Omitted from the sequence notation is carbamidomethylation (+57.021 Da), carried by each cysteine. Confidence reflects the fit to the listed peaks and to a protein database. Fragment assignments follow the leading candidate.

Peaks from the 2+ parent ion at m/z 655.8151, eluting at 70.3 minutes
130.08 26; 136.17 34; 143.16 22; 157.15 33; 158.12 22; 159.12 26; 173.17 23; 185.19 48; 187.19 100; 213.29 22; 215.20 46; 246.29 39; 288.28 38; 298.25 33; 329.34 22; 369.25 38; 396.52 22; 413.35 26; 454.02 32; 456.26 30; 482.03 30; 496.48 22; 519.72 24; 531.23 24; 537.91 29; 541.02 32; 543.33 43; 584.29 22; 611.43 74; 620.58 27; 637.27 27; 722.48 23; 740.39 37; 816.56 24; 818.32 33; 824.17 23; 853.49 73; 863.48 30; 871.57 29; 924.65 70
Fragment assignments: y2 (246.29), y5 (611.43), y6 (740.39), y7 (853.49), y8 (924.65), b2 (215.20), y1-H2O (157.15), y6-H2O (722.48), b3-H2O (298.25), b4-H2O (369.25), a2 (187.19), a3 (288.28), imm(Y) (136.17)
First choice: DVTAALESYDAR [0.99]
Calculated monoisotopic mass: 1309.6150 Da
Error: +0.5 ppm
Cleavages seen: 6 of 11
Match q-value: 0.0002
Protein match: Isoleucine--tRNA ligase (ileS, Q9RUP8)
Protein positions: 736-747
Protein's organism: Deinococcus radiodurans
Observed mass: 1309.616 Da

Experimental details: Proteins were proteolysed with trypsin. Which fragmentation method? HCD. Fragment masses are of low resolution, good to about 0.5 m/z.